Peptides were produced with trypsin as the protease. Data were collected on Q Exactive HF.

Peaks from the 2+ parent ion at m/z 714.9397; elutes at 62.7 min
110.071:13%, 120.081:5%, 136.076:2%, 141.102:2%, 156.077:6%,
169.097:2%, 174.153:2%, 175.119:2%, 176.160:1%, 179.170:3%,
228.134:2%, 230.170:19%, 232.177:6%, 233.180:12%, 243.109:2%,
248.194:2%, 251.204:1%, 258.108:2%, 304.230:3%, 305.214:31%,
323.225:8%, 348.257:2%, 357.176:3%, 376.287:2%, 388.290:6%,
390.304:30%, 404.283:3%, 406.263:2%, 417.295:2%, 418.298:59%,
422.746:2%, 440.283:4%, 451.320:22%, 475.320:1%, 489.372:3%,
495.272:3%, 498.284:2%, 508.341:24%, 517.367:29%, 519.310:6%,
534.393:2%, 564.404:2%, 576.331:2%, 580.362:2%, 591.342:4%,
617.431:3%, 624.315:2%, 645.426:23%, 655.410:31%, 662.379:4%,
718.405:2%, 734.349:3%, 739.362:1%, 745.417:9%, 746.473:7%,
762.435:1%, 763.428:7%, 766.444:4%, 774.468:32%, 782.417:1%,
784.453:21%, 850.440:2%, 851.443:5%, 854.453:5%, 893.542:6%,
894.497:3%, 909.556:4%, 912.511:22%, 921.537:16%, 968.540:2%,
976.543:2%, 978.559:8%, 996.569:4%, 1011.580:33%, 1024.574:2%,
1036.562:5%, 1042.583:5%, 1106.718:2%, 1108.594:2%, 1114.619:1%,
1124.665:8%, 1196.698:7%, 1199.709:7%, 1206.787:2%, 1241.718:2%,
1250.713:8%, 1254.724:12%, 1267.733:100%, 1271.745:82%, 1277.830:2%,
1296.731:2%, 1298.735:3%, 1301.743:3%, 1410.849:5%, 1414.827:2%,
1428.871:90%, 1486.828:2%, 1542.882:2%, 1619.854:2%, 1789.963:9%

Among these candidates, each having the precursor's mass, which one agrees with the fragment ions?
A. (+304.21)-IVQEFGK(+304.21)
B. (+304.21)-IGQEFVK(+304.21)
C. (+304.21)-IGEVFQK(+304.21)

Selected: A, (+304.21)-IVQEFGK(+304.21).

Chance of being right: 0.99
Interpreted peaks: 120.08: immonium F; 305.21: whole tag; 357.18: internal VQE; 390.30: a1+; 418.30: b1+; 451.32: y1+; 489.37: a2+; 508.34: y2+; 517.37: b2+; 617.43: a3+; 645.43: b3+; 655.41: y3+; 746.47: a4+; 766.44: y4-H2O+; 774.47: b4+; 784.45: y4+; 893.54: a5+; 894.50: y5-H2O+; 912.51: y5+; 921.54: b5+; 978.56: b6+; 1011.58: y6+; 1428.87: prec+